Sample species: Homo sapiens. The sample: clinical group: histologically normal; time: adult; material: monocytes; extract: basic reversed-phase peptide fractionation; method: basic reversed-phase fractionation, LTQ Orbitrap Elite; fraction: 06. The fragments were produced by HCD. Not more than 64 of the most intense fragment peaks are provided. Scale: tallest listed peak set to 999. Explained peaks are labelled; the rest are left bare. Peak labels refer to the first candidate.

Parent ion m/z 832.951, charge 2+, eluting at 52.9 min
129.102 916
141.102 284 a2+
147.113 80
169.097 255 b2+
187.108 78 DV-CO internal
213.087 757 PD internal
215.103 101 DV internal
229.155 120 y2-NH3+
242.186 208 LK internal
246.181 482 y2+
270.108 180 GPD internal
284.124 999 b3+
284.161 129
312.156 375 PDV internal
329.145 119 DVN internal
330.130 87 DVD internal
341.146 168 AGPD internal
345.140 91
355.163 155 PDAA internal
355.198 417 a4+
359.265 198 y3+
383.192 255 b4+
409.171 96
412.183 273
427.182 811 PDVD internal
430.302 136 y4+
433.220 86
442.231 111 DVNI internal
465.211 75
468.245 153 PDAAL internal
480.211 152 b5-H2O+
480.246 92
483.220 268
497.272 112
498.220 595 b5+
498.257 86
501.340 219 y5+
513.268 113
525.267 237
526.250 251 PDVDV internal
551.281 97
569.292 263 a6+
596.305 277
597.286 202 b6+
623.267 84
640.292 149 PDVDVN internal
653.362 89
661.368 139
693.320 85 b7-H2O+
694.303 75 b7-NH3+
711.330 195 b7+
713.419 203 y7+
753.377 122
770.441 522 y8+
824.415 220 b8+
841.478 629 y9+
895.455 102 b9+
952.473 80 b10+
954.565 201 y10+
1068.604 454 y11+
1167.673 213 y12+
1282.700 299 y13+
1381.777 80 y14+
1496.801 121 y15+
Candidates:
- APDVDVNIAGPDAALKV 0.90
Elemental formula: C73H121N19O25
Backbone bonds with an ion: 13 of 16
From protein: Neuroblast differentiation-associated protein AHNAK (AHNAK, Q09666)
Residues: 5057-5073
Organism: Homo sapiens
Neutral mass: 1663.887 Da
Order not fixed by the main ion series: A1-P2, P11-D12, K16-V17